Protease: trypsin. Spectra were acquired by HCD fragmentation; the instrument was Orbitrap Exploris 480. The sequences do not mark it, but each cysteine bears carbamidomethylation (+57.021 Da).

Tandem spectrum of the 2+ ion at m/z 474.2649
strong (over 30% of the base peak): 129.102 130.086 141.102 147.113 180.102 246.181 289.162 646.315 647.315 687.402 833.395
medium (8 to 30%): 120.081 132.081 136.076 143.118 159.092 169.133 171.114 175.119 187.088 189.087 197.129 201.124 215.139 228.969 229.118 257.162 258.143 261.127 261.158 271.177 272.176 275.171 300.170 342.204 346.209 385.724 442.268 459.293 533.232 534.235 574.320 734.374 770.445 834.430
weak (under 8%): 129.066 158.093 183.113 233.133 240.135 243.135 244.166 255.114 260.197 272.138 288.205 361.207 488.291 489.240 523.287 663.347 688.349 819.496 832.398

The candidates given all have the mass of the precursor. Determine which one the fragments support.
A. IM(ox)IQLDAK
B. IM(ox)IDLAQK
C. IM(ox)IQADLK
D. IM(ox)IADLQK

B
Tally of matched b and y ions: 5 for A, 8 for B, 6 for C and 6 for D.

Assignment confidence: 99%
Fragment annotation: 147.113 is y1+, 275.171 is y2+, 346.209 is y3+, 459.293 is y4+, 574.320 is y5+, 687.402 is y6+, 261.127 is b2+, 489.240 is b4+, 129.102 is y1-H2O+, 130.086 is y1-NH3+, 257.162 is y2-H2O+, 258.143 is y2-NH3+, 442.268 is y4-NH3+, 770.445 is y7-CH4SO+, 197.129 is b2-CH4SO+, 233.133 is a2+, 342.204 is internal IDL